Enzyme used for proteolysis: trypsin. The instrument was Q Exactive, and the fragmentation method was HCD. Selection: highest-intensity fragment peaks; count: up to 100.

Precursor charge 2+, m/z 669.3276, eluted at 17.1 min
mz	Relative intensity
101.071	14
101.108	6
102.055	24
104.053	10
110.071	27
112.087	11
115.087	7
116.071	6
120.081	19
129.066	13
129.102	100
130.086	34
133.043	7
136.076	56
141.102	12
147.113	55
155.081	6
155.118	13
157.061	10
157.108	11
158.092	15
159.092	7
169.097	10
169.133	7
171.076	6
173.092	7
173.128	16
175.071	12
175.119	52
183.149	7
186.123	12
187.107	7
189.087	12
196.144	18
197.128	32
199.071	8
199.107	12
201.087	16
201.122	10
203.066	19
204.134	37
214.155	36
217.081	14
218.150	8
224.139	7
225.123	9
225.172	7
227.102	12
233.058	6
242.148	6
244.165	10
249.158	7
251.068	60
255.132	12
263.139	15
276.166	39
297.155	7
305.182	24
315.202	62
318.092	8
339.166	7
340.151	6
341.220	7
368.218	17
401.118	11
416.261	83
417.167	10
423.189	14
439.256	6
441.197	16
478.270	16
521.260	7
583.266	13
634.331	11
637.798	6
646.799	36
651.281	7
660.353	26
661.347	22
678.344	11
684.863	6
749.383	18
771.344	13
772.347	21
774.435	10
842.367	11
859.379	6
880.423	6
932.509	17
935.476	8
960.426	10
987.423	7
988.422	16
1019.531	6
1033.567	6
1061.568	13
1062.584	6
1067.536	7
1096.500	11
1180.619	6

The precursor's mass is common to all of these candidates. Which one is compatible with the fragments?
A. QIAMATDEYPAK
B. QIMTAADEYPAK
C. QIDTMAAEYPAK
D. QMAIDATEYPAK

C - QIDTMAAEYPAK. The b and y ions that match come to 6 for A, 6 for B, 9 for C and 4 for D.

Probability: 99%
Peak identities: 101.071 = a1; 101.108 = Imm-K; 102.055 = Imm-E; 104.053 = Imm-M; 129.102 = y1-H2O; 130.086 = y1-NH3; 136.076 = Imm-Y; 147.113 = y1; 201.122 = y2-NH3; 214.155 = a2; 218.150 = y2; 224.139 = b2-H2O; 225.123 = b2-NH3; 242.148 = b2; 315.202 = y3; 339.166 = b3-H2O; 340.151 = b3-NH3; 441.197 = b4-NH3; 478.270 = y4; 678.344 = y6; 749.383 = y7; 842.367 = b8-H2O; 880.423 = y8; 1096.500 = y10